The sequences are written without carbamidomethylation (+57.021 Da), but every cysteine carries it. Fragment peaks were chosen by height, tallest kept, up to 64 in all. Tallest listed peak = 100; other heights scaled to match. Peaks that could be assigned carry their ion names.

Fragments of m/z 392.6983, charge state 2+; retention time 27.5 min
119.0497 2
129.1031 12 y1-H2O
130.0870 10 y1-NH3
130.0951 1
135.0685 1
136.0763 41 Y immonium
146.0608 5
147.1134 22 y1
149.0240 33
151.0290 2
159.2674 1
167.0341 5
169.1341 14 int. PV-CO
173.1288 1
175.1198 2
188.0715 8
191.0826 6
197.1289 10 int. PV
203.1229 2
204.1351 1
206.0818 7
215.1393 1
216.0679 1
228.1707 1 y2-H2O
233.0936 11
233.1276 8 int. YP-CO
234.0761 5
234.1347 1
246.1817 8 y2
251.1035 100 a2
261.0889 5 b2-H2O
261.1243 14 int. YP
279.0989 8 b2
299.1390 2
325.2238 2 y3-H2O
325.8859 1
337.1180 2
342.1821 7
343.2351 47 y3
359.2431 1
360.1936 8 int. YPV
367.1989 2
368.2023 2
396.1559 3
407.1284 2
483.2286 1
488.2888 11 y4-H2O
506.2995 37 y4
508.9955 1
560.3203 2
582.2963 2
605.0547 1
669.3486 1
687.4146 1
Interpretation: DYYPVK (confidence 99%)
Calculated mass: 783.3803 Da
Precursor mass error: +2.2 ppm
Share of listed intensity explained: 74%
Source protein: 2-acylglycerol O-acyltransferase 3 (MOGAT3, Q86VF5)
Organism: Homo sapiens
Observed mass: 783.382 Da
Order taken from the database: D1-Y2

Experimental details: Sample organism: Homo sapiens. Digestion enzyme: trypsin. Fragmentation used: HCD.